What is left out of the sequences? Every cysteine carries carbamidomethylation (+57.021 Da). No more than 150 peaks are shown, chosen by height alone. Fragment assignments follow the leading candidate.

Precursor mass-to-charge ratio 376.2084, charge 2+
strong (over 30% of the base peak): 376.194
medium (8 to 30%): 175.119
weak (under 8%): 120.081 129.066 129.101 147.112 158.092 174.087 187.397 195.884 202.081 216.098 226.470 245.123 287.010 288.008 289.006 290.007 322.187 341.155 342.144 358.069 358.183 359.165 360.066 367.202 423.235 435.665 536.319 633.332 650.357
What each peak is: 120.081 Imm-F; 129.066 b2; 158.092 y1-NH3; 175.119 y1; 216.098 b3; 322.187 y2; 367.202 precursor-H2O^2; 423.235 y3; 536.319 y4
First choice: AGSLTFR (prob. 0.98)
PTMs: none; Formula: C33H54N10O10; Theoretical neutral mass: 750.4024 Da; Mass error: -0.3 ppm; Share of listed intensity explained: 14%; Bond coverage: 5 of 6; Termini: one end was not made by the enzyme; Residues whose order the peaks leave open: A1-G2

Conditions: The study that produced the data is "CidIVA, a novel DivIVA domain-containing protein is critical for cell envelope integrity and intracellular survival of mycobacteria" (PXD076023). Enzyme: trypsin. Peptides were fragmented with HCD and the spectra were recorded on orbitrap.